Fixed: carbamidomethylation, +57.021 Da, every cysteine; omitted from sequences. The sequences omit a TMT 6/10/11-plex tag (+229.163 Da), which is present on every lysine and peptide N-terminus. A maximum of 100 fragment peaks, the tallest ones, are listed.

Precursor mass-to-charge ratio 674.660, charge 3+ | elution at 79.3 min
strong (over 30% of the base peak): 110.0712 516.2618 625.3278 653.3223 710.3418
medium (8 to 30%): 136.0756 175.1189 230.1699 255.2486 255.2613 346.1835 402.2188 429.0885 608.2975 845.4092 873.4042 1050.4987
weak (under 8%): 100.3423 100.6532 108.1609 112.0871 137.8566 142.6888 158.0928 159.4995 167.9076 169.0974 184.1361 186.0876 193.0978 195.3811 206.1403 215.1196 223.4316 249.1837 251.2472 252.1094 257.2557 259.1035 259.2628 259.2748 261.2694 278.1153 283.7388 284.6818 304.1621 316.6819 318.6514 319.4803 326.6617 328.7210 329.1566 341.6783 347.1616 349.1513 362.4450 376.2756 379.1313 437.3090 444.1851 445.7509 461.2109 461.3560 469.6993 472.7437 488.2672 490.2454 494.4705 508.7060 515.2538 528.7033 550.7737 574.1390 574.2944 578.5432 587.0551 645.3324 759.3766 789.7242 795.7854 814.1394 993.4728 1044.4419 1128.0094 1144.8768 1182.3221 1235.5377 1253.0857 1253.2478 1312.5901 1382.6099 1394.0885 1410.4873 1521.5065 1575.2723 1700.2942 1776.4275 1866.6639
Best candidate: GDNHGYVGAYNAIDGNR (prob. 99%)
Mods: only the fixed ones
Explained intensity: 69%
Bond coverage: 14 of 16
Observed mass: 2020.958 Da
Order not fixed by the main ion series: G1-D2, G15-N16
Peak assignments: immonium H at 110.0712, immonium R-NH3 at 112.0871, immonium Y at 136.0756, y1-NH3 at 158.0928, y1 at 175.1189, internal NA at 186.0876, whole tag at 230.1699, internal NH at 252.1094, internal YN at 278.1153, b4-NH3^2 at 318.6514, y3-NH3 at 329.1566, y3 at 346.1835, b5-NH3^2 at 347.1616, internal AYN at 349.1513, b2 at 402.2188, y4-NH3 at 444.1851, y4 at 461.2109, a3 at 488.2672, b8^2 at 515.2538, b3 at 516.2618, b9^2 at 550.7737, y5 at 574.2944, a4 at 625.3278, y6 at 645.3324, b4 at 653.3223, b5 at 710.3418, y7 at 759.3766, a6 at 845.4092, b6 at 873.4042, y9 at 993.4728, y10 at 1050.4987

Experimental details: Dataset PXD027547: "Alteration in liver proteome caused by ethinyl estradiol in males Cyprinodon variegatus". The sample originates from Cyprinodon variegatus. The sample was digested using trypsin. Acquisition was done on LTQ Orbitrap Elite.